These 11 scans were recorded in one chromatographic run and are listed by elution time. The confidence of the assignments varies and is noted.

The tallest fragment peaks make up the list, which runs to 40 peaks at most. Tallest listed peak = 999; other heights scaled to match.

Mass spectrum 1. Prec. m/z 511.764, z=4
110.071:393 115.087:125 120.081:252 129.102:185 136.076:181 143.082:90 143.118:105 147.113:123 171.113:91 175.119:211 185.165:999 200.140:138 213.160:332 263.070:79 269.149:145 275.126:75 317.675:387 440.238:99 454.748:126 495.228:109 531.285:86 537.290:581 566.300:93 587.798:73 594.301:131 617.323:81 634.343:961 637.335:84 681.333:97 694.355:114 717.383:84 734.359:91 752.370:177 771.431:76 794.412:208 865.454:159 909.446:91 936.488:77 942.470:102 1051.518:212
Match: LVAASGAHVSALADM(+15.99)PPGHAR
How sure: good
Annotation: 175.12 is y1 | 440.24 is y4 | 537.29 is y5 | 269.15 is y5^2+ | 634.34 is y6 | 317.68 is y6^2+ | 213.16 is b2 | 617.32 is y6-17 | 717.38 is y7-64 | 185.17 is a2 | 115.09 is internal-AA-28 | 143.08 is internal-AA | 143.12 is internal-VA-28 | 171.11 is internal-VA | 263.07 is internal-DM(+15.99) | 110.07 is immonium H

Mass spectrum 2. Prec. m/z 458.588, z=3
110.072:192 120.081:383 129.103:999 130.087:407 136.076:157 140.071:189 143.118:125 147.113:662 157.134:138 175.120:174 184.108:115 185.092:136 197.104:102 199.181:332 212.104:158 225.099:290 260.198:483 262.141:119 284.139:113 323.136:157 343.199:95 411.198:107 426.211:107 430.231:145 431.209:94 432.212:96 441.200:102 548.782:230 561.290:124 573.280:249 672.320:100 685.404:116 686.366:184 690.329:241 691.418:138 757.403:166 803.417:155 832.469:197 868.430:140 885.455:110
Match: QTQALFGRPDIK
How sure: good
Annotation: 147.11 is y1 | 260.20 is y2 | 685.40 is y6 | 832.47 is y7 | 129.10 is y1-18 | 130.09 is y1-17 | 212.10 is b2-18 | 411.20 is b4-18 | 885.46 is b8-17 | 548.78 is b10-18^2+ | 426.21 is internal-GRPD | 120.08 is immonium F

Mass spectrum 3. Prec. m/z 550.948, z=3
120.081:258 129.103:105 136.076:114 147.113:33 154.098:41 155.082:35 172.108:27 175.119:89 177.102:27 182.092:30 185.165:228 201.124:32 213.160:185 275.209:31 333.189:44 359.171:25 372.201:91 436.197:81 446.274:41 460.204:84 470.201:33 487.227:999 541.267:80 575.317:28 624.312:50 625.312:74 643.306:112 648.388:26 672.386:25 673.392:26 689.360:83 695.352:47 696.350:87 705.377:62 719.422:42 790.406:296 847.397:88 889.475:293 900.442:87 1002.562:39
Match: RLEEDFGVDLSDKK
How sure: good
Annotation: 147.11 is y1 | 275.21 is y2 | 705.38 is y6 | 643.31 is b5 | 847.40 is b7 | 129.10 is y1-18 | 120.08 is immonium F
Likely interfering peptide: VLVTNELSAR, 2+, precursor 551.32. Ions: 175.12 is y1 | 213.16 is b2 | 333.19 is y3 | 446.27 is y4 | 575.32 is y5 | 689.36 is y6 | 790.41 is y7 | 889.48 is y8 | 1002.56 is y9

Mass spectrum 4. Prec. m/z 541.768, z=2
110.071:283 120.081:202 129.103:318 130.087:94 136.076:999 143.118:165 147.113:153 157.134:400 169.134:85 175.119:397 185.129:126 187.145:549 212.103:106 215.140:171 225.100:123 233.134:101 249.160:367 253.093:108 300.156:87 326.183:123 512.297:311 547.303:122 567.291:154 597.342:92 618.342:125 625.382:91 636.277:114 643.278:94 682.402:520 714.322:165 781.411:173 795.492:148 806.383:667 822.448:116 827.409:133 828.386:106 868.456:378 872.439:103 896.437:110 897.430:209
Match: YLGLENMSR
How sure: good
Annotation: 175.12 is y1 | 636.28 is y5 | 806.38 is y7 | 249.16 is a2 | 300.16 is internal-GLE | 136.08 is immonium Y
Likely interfering peptide: VQDHYALLGLSHLR, 3+, precursor 541.30. Ions: 512.30 is y4 | 625.38 is y5 | 682.40 is y6 | 714.32 is b6 | 827.41 is b7

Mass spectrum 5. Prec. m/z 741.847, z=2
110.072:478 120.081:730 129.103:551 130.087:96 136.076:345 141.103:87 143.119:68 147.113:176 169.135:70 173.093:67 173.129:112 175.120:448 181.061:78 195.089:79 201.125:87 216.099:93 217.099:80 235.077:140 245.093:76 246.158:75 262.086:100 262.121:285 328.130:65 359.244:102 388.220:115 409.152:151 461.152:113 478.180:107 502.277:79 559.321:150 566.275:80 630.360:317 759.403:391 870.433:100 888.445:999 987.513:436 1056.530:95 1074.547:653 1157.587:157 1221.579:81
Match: FNM(+15.99)SVEEAAELAR
How sure: firm
Annotation: 175.12 is y1 | 246.16 is y2 | 359.24 is y3 | 559.32 is y5 | 630.36 is y6 | 759.40 is y7 | 888.45 is y8 | 987.51 is y9 | 1074.55 is y10 | 1221.58 is y11 | 262.12 is b2 | 409.15 is b3 | 870.43 is y8-18 | 1056.53 is y10-18 | 1157.59 is y11-64 | 245.09 is b2-17 | 478.18 is b4-18 | 235.08 is internal-M(+15.99)S | 262.09 is internal-NM(+15.99) | 120.08 is immonium F

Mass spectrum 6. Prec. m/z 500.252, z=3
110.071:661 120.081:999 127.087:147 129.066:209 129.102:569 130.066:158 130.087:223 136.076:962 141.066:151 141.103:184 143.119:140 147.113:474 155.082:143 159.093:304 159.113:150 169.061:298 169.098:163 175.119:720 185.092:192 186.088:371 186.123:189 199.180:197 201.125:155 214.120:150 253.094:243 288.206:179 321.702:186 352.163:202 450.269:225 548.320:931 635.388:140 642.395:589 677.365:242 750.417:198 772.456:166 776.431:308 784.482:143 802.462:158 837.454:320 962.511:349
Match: GQVDHWVEPYIR
How sure: fair
Alternative assignments: GQVDHWVEPYLR (speculative)
Mass alone cannot separate the I and L versions.
Annotation (first sequence): 175.12 is y1 | 288.21 is y2 | 548.32 is y4 | 677.37 is y5 | 776.43 is y6 | 962.51 is y7 | 186.09 is b2 | 169.06 is b2-17 | 253.09 is internal-DH | 352.16 is internal-VDH | 110.07 is immonium H | 136.08 is immonium Y | 159.09 is immonium W

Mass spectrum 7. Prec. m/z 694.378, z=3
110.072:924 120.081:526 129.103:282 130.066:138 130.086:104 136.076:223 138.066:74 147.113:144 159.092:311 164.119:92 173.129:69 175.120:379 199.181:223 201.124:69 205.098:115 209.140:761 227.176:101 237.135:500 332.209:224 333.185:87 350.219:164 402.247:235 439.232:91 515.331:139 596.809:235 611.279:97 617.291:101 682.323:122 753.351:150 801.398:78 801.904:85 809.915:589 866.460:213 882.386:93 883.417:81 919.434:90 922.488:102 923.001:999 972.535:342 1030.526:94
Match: HVLLPITDRNPYLSEGTR
How sure: good
Annotation: 175.12 is y1 | 333.19 is y3 | 596.81 is y10^2+ | 809.92 is y14^2+ | 866.46 is y15^2+ | 923.00 is y16^2+ | 972.54 is y17^2+ | 237.14 is b2 | 350.22 is b3 | 801.40 is y14-17^2+ | 332.21 is b3-18 | 209.14 is a2 | 173.13 is internal-LS-28 | 199.18 is internal-LL-28 | 201.12 is internal-LS | 227.18 is internal-LL | 110.07 is immonium H | 136.08 is immonium Y | 801.90 is y14-17^2+ M+1

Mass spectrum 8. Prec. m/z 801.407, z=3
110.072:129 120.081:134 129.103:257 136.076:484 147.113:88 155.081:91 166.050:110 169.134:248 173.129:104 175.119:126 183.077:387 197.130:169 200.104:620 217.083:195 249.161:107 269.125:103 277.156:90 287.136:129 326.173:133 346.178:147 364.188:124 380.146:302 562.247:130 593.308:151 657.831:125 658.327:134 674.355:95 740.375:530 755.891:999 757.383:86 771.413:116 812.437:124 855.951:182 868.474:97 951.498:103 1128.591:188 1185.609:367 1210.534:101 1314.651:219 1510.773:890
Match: AQSEYISIPVEGPYKPAAYRY
How sure: firm
Annotation: 740.38 is y6 | 868.47 is y7 | 1128.59 is y9 | 1185.61 is y10 | 593.31 is y10^2+ | 1314.65 is y11 | 657.83 is y11^2+ | 1510.77 is y13 | 755.89 is y13^2+ | 812.44 is y14^2+ | 855.95 is y15^2+ | 200.10 is b2 | 287.14 is b3 | 951.50 is b18^2+ | 183.08 is b2-17 | 269.13 is b3-18 | 155.08 is internal-GP | 169.13 is internal-PV-28 | 197.13 is internal-PV | 217.08 is internal-SE | 249.16 is internal-YI-28 | 277.16 is internal-YI | 326.17 is internal-PVE | 346.18 is internal-YIS-18 | 364.19 is internal-YIS | 380.15 is internal-SEY | 136.08 is immonium Y | 658.33 is y11^2+ M+1

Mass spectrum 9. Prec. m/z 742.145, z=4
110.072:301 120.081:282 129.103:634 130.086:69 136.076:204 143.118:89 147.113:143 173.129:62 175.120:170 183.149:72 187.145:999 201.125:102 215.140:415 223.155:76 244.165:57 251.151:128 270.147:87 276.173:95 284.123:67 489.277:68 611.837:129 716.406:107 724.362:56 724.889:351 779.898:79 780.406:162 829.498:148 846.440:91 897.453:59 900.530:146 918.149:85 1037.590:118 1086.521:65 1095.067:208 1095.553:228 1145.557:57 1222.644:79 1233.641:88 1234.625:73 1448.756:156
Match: TIVTSFKPADITDQPEGGAHALNINSLR
How sure: good
Annotation: 175.12 is y1 | 489.28 is y4 | 716.41 is y6 | 829.50 is y7 | 900.53 is y8 | 1037.59 is y9 | 611.84 is y12^2+ | 1448.76 is y14 | 724.89 is y14^2+ | 846.44 is y16^2+ | 1095.07 is y21^2+ | 215.14 is b2 | 779.90 is y15-18^2+ | 780.41 is y15-17^2+ | 1086.52 is y21-17^2+ | 187.15 is a2 | 173.13 is internal-VT-28 | 201.13 is internal-VT | 276.17 is internal-FK | 284.12 is internal-PAD | 110.07 is immonium H | 120.08 is immonium F

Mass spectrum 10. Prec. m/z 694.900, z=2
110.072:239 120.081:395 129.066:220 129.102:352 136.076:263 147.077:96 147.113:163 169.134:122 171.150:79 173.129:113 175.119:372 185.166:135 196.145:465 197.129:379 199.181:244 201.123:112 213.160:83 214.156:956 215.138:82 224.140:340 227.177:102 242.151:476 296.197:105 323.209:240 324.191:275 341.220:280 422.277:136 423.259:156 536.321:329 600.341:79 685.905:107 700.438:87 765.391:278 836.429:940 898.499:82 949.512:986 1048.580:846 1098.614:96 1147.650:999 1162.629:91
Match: QIVVIANDITFR
How sure: firm
Annotation: 175.12 is y1 | 536.32 is y4 | 765.39 is y6 | 836.43 is y7 | 949.51 is y8 | 1048.58 is y9 | 1147.65 is y10 | 242.15 is b2 | 341.22 is b3 | 224.14 is b2-18 | 323.21 is b3-18 | 324.19 is b3-17 | 422.28 is b4-18 | 423.26 is b4-17 | 214.16 is a2 | 185.17 is internal-IV-28 | 197.13 is internal-IT-18 | 213.16 is internal-IV | 215.14 is internal-IT | 120.08 is immonium F

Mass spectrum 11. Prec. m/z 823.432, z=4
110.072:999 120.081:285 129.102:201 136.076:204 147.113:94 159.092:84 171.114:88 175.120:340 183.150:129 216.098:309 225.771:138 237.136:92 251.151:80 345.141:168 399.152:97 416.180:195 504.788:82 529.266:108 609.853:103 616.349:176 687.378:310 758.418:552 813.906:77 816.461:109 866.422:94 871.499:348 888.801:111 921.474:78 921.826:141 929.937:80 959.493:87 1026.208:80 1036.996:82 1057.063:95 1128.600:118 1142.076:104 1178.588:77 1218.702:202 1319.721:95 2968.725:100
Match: TNEALVAAHEAASEAGHAQITPLHLAAALAADR
How sure: good
Annotation: 175.12 is y1 | 616.35 is y6 | 687.38 is y7 | 758.42 is y8 | 871.50 is y9 | 504.79 is y10^2+ | 1218.70 is y12 | 609.85 is y12^2+ | 1319.72 is y13 | 816.46 is y16^2+ | 1057.06 is y21^2+ | 921.47 is y28^3+ | 216.10 is b2 | 345.14 is b3 | 416.18 is b4 | 529.27 is b5 | 1178.59 is b12 | 929.94 is b19^2+ | 1037.00 is b21^2+ | 1142.08 is b23^2+ | 399.15 is b4-17 | 171.11 is internal-VA | 251.15 is internal-LH | 110.07 is immonium H

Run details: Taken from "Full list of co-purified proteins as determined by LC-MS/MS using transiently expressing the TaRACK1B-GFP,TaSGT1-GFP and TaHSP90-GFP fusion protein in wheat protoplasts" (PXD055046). Organism(s): Triticum aestivum. GFP-tagged wheat proteins TaRACK1B, TaSGT1 and TaHSP90 were transiently expressed in wheat protoplasts and immunoprecipitated to identify their co-purifying interacting proteins by LC-MS/MS. Each run holds the pull-down of one bait protein. Conditions of this sample: material: protoplasts; genotype: transient expression of TaSGT1-GFP; treatment: bait TaSGT1-GFP; time: 16 h after transfection; extract: immunoprecipitation eluate. The digesting enzyme was trypsin. Fragmentation mode: HCD.